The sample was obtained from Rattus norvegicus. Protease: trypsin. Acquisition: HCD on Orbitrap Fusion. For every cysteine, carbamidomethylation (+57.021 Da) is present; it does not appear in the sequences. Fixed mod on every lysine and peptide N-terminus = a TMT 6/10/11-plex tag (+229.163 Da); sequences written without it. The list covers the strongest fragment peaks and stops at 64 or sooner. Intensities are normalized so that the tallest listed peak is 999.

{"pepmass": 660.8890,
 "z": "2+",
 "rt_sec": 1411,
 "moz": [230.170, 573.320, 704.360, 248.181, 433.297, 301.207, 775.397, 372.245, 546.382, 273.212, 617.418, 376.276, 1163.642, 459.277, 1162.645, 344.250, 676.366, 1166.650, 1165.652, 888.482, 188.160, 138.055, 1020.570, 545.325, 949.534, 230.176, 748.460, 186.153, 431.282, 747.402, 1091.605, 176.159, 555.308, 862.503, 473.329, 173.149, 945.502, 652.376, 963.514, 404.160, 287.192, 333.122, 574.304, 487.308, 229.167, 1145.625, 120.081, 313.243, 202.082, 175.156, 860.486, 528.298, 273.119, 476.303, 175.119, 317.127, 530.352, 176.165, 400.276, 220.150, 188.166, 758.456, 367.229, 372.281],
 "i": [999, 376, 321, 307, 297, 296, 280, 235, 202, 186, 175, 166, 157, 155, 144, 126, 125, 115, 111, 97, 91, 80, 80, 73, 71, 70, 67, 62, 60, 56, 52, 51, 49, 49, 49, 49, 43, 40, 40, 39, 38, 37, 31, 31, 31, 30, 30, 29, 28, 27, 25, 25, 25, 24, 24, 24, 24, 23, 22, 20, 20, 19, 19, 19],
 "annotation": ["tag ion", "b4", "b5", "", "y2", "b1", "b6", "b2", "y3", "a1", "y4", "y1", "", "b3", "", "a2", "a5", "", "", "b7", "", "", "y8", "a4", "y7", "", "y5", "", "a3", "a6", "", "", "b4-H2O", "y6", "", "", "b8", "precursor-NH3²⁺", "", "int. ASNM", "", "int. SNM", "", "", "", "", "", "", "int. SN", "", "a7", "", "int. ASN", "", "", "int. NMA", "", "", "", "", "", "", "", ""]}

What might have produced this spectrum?
AASNMALGK, confident

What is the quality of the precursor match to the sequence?
The calculated m/z comes out at 660.8891, for an error of -0.2 ppm.

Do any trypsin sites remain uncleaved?
Count: 0.

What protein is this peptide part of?
Serine/threonine-protein phosphatase 5 (Ppp5c, P53042), residues 103 to 111 (shared; other genes: 1).

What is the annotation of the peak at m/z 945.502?
The identity of the m/z 945.502 peak is b8: the first 8 residues (AASNMALG), charge 1+.